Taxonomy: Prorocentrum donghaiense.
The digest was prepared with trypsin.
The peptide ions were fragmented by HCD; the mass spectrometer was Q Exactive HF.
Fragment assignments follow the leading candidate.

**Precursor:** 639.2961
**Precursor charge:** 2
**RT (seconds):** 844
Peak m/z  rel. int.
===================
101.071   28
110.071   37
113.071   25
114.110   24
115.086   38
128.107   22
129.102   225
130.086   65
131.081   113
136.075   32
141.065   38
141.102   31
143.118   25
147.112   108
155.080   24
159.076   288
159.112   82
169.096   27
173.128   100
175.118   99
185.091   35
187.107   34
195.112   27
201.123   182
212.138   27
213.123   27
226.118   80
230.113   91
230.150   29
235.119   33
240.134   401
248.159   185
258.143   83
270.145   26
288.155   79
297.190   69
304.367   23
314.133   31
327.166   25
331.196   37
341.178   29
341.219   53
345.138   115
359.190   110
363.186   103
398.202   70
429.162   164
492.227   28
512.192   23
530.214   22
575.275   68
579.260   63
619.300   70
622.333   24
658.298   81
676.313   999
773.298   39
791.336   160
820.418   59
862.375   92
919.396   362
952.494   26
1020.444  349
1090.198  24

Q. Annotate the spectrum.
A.
mz,ion
147.112,y1
248.159,y2
363.186,y3
492.227,y4
579.260,y5
676.313,y6
791.336,y7
862.375,y8
919.396,y9
1020.444,y10
159.076,b2
258.143,b3
359.190,b4
129.102,y1-H2O
130.086,y1-NH3
658.298,y6-H2O
141.065,b2-H2O
240.134,b3-H2O
341.178,b4-H2O
398.202,b5-H2O
131.081,a2
230.150,a3
331.196,a4
159.112,int SV-CO
169.096,int SV-H2O
173.128,int VT-CO
185.091,int PS
187.107,int SV
201.123,int VT
230.113,int TGA
270.145,int SVT-H2O
288.155,int SVT
314.133,int PSE
345.138,int TGAD
429.162,int DPSE

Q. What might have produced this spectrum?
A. ASVTGADPSEDTK
Probability correct: 99%

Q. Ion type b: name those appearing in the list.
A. b2, b3 and b4.

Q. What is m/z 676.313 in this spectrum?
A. Ion: y6. m/z: 676.313. Corresponds to the last 6 residues (PSEDTK), charge 1+.

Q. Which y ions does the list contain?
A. y1, y2, y3, y4, y5, y6, y7, y8, y9 and y10.

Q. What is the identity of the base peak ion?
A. For m/z 676.313, the assignment is y6: the last 6 residues (PSEDTK), charge 1+.